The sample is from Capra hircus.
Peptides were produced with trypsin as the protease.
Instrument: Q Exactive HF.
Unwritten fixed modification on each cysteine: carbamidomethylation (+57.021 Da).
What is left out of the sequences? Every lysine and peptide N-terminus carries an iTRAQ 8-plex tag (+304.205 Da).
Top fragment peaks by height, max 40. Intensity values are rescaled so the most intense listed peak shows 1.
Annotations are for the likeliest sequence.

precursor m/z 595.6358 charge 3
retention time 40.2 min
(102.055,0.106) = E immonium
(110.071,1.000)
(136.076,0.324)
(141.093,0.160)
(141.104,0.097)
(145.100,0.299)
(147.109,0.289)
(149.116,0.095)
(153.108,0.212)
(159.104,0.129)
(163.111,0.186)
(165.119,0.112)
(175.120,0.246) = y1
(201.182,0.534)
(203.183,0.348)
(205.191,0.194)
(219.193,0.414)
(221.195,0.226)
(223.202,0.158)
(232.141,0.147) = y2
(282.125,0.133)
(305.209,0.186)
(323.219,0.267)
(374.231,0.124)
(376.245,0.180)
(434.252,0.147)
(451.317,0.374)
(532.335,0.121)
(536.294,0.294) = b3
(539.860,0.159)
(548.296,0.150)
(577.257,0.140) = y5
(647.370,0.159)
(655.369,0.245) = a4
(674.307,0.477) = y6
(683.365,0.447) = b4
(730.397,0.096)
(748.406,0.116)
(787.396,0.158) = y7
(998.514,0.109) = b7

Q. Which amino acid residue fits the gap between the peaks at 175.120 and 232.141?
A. The gap comes to 57.021. The residue that fits is glycine (G), residue mass 57.021.

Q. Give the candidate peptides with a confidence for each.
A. SSGFISDLPSEEGR
ID confidence: firm
Could also be: -

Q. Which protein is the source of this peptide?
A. Capping protein regulator and myosin 1 linker 1 (CARMIL1, A0A452FB72), residues 967 to 980; the same sequence is also encoded elsewhere (other genes: 1).

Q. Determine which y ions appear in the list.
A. y1, y2, y5, y6 and y7.

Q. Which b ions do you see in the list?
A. b3, b4 and b7.